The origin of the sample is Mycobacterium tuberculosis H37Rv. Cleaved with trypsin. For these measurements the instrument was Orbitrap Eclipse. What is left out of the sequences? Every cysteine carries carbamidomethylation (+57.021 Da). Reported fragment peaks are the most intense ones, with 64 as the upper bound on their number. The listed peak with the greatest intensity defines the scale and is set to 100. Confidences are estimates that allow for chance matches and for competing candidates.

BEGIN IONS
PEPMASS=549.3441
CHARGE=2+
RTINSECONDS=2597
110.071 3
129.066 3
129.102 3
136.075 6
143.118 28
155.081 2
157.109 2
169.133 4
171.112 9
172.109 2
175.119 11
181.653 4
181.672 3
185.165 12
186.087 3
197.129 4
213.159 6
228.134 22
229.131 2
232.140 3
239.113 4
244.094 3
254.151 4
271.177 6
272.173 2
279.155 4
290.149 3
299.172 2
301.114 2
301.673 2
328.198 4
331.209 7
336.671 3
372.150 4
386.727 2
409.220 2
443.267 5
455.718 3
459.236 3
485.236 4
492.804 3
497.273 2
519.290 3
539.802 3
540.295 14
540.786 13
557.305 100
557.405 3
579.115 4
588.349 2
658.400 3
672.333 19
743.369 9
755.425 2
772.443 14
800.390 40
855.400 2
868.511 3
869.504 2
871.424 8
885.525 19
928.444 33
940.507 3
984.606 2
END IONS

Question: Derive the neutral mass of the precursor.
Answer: 1096.674 Da [(m/z − 1.00728) × 2].

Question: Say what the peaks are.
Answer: y(1)-H2O (157.109), y(1) (175.119), a(2) (185.165), b(2) (213.159), y(6)^2+ (386.727), y(7)^2+ (443.267), y(8)^2+ (492.804), y(5) (658.400), y(6)-NH3 (755.425), y(6) (772.443), y(7)-NH3 (868.511), y(7) (885.525), y(8) (984.606)

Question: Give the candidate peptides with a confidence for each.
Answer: IVINNQLKR
Confidence: 0.99
Runners-up: none
Likely co-fragmented peptide: GLGAGADPEVGR, 2+, precursor 549.78. Ions: b(2) (171.112), b(3) (228.134), y(2) (232.140), b(4) (299.172), y(3) (331.209), y(5) (557.305), y(6) (672.333), y(7) (743.369), y(8) (800.390), y(9) (871.424), y(10) (928.444)